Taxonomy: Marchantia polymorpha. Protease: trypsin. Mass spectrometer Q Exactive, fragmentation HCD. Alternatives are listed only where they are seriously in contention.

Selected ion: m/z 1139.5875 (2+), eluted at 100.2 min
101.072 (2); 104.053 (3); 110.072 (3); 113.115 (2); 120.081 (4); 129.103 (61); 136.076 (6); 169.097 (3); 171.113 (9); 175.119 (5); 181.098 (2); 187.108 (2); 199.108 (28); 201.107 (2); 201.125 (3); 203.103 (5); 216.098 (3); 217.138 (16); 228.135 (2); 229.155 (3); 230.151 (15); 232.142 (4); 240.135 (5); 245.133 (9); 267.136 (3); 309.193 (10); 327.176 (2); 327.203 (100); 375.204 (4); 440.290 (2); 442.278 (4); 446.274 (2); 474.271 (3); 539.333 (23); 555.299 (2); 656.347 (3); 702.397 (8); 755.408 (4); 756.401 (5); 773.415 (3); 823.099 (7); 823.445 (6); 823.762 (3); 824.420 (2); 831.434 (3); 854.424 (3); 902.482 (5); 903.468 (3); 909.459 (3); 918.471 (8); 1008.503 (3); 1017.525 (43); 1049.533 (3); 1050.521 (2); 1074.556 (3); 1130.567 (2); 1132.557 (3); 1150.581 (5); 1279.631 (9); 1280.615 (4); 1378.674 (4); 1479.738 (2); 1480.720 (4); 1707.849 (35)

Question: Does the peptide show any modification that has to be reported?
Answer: The answer is no.

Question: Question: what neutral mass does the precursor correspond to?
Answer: 2277.160 Da. Working: subtract the proton mass 1.00728 from the m/z, then multiply by 2.

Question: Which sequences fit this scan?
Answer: MIPTKPMTVETFAEYPPLGR
P(correct): 0.99
Lower-ranked matches: nothing close

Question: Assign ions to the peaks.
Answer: 104.053 [M immonium], 120.081 [F immonium], 136.076 [Y immonium], 175.119 [y1], 217.138 [a2], 232.142 [y2], 245.133 [b2], 309.193 [internal PTK-18], 327.203 [internal PTK], 440.290 [internal IPTK], 442.278 [y4], 539.333 [y5], 555.299 [internal PTKPM], 656.347 [internal PTKPMT], 702.397 [y6], 831.434 [y7], 854.424 [y15^2], 902.482 [y8], 909.459 [y16-18^2], 918.471 [y16^2], 1008.503 [y18-18^2], 1017.525 [y18^2], 1049.533 [y9], 1130.567 [precursor-18^2], 1150.581 [y10], 1279.631 [y11], 1479.738 [y13], 1707.849 [y15]

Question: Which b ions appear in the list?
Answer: b2.

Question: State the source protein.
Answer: Tr-type G domain-containing protein (AXG93_977s1010, A0A176WBQ9), residues 464 to 483 (other genes whose proteins hold it: 7).